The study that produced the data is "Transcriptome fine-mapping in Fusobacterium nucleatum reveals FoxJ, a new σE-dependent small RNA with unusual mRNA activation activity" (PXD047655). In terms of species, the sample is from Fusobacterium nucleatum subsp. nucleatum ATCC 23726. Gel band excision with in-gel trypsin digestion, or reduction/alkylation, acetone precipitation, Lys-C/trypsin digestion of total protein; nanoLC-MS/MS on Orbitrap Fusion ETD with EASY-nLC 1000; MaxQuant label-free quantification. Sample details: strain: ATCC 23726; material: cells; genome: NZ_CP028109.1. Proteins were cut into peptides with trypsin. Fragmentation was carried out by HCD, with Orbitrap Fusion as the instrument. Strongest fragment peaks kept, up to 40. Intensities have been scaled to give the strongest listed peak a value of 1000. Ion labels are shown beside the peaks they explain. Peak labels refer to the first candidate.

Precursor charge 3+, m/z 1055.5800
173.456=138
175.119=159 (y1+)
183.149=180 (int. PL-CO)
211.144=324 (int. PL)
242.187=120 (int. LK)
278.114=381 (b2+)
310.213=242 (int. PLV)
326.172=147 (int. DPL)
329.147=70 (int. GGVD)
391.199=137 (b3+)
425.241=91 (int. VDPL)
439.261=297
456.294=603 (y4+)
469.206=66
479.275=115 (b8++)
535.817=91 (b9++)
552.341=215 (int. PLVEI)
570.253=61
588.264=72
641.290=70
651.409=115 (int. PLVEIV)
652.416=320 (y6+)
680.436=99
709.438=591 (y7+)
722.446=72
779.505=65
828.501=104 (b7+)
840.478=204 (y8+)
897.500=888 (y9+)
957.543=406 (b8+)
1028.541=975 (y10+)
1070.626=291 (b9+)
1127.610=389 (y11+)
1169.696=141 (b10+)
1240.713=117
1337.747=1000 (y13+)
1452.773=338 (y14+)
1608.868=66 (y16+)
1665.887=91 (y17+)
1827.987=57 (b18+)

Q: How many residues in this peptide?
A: 31 amino acid residues.

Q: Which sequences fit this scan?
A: YNLKPLVEIVATGTGGVDPLVMGMGPVPAIR
Confidence in the match: 99%

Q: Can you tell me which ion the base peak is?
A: Identity of m/z 1337.747: y13+ - the last 13 residues (PLVMGMGPVPAIR), charge 1+.

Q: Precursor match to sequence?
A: Calculation gives m/z 1055.5785, hence an error of +1.4 ppm.